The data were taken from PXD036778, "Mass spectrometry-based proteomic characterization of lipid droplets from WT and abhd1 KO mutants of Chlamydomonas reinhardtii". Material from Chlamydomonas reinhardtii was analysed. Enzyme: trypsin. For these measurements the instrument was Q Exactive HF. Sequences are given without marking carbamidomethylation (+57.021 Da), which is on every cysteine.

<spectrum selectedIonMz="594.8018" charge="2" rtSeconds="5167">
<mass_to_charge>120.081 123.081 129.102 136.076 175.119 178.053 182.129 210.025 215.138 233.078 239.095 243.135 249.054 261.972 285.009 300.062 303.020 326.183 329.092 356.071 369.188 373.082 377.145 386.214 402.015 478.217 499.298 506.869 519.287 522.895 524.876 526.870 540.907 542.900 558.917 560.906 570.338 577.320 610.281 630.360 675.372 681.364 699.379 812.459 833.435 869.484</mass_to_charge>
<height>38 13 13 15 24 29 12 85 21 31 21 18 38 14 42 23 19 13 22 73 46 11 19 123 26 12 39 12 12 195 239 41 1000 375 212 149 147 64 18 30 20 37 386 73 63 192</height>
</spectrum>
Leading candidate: GDFGIEALPGGR (99%)
Formula: C52H81N15O17
Bond coverage: 7 of 11
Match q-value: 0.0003
Protein match: Kelch repeat protein (CHLRE_03g192350v5, A8IWE8)
Location: 332-343
Observed mass: 1187.589 Da
Peak assignments: Imm-F 120.081; y1+ 175.119; y4-NH3+ 369.188; b4+ 377.145; y4+ 386.214; y5+ 499.298; y6+ 570.338; y7-H2O+ 681.364; y7+ 699.379; y8+ 812.459; y9+ 869.484